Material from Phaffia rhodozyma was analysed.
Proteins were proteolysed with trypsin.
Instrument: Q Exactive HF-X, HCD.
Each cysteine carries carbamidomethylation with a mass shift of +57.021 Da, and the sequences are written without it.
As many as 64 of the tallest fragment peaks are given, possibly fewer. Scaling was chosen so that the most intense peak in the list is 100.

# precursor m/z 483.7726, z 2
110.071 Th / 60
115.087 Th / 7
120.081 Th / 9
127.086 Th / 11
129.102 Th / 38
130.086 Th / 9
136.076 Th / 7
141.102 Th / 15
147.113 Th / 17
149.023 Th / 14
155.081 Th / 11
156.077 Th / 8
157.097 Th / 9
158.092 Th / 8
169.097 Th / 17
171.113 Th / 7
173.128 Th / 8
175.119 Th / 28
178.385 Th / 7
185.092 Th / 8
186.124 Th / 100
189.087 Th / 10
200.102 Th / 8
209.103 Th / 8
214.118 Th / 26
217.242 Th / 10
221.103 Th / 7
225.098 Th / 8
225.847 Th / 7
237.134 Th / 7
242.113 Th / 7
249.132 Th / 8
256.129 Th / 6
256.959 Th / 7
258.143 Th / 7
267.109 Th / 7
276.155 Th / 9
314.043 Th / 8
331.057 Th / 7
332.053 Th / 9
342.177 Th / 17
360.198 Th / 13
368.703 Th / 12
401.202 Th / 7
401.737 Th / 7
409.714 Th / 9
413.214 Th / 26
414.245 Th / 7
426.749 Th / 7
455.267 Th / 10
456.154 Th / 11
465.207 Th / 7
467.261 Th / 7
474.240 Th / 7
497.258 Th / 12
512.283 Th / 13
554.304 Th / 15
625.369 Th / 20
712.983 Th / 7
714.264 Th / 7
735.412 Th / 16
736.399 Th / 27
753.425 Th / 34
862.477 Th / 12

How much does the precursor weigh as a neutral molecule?
Neutral mass = 2 × (m/z − 1.00728) = 965.531 Da.

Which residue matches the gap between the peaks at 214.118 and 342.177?
The step is 128.059; glutamine (Q) has residue mass 128.059 and matches it.

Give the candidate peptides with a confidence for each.
NVQLVHEK
Conf.: 99%

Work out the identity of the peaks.
110.071 is imm(H), 129.102 is y1-H2O, 130.086 is y1-NH3, 147.113 is y1, 186.124 is a2, 214.118 is b2, 237.134 is int VH, 258.143 is y2-H2O, 267.109 is int HE, 276.155 is y2, 342.177 is b3, 368.703 is y6-NH3++, 413.214 is y3, 426.749 is y7++, 512.283 is y4, 625.369 is y5, 735.412 is y6-H2O, 736.399 is y6-NH3, 753.425 is y6

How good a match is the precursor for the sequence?
Referenced to the computed m/z of 483.7720, the error is +1.3 ppm.